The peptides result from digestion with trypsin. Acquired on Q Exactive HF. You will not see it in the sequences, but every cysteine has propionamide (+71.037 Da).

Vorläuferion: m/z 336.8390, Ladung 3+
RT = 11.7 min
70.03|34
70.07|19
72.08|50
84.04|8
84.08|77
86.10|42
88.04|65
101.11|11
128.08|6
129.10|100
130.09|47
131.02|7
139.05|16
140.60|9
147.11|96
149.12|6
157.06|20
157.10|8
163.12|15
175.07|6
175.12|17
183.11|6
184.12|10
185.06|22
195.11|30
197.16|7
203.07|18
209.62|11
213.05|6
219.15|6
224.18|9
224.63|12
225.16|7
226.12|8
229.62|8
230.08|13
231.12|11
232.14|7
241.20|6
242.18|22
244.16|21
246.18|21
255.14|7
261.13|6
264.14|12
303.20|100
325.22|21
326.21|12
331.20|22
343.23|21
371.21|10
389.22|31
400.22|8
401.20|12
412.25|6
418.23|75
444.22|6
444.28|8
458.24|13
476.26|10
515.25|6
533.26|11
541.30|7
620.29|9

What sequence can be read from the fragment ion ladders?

The precursor appears at m/z 336.8390 with charge 3+; its neutral mass is 1007.495 Da.

y series, C-terminal end first, starting from the mass of water plus a proton (19.018):
y1 147.11: +128.09 = K
y2 246.18: +99.07 = V
y3 303.20: +57.02 = G
y4 418.23: +115.03 = perhaps D
y5 533.26: +115.03 = D
y6 620.29: +87.03 = S
Step from the final y ion to the whole peptide (MH+): 388.21 = unidentified residues

Beginning at a proton (1.007), read the b ions from the N-terminus:
b2 242.18: +241.17 = possibly K + L/I (order not shown)
b3 389.22: +147.04 = M(+15.99)
b4 476.26: +87.04 = S

Partial sequence: [gap 241.17]M[Oxidation]SD[gap 115.03]GVK.

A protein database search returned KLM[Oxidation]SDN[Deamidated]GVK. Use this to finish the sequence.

241.17 = KL (calculated 241.179)
115.03 = N[Deamidated] (calculated 115.027)
The whole peptide comes to 1007.496 Da, against 1007.495 measured.

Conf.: confident, 99%
Annotation:
imm. V	72.08
imm. K-NH3	84.08
imm. L/I	86.10
imm. D	88.04
a1	101.11
y1-H2O	129.10
y1-NH3	130.09
y1	147.11
int(GV)	157.10
int(SD-CO)	175.07
int(SD-H2O)	185.06
b3^2+	195.11
int(SD)	203.07
y4^2+	209.62
b2-H2O	224.18
b2-NH3	225.16
b4-H2O^2+	229.62
b2	242.18
y2	246.18
int(LM[Oxidation])	261.13
y3	303.20
b3-CH4SO	325.22
b3-H2O	371.21
b3	389.22
y4-H2O	400.22
y4-NH3	401.20
b4-CH4SO	412.25
y4	418.23
b4-H2O	458.24
b4	476.26
y5-H2O	515.25
y5	533.26
y6	620.29